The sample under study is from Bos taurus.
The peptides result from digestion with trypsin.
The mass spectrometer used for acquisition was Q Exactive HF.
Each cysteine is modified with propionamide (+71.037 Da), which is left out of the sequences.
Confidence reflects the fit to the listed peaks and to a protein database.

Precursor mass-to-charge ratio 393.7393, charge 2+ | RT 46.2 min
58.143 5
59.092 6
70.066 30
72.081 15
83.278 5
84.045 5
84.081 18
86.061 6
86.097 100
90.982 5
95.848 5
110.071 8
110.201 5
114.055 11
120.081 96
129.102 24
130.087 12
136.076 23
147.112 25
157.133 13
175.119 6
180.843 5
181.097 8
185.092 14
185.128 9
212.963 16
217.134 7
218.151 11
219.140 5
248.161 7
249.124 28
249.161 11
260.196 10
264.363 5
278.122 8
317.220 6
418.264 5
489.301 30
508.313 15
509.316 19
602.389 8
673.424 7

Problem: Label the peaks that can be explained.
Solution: 147.112 [y1 +K] | 218.151 [y2 +A] | 317.220 [y3 +V] | 418.264 [y4 +T] | 489.301 [y5 +A] | 602.389 [y6 +L] | 673.424 [y7 +A] | 114.055 [b1 +[Acetyl]-A] | 185.092 [b2 +A] | 129.102 [y1-H2O] | 130.087 [y1-NH3] | 86.061 [a1] | 72.081 [immonium V] | 84.081 [immonium K-NH3] | 86.097 [immonium L/I]

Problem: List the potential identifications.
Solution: [Acetyl]-AALATVAK (99%)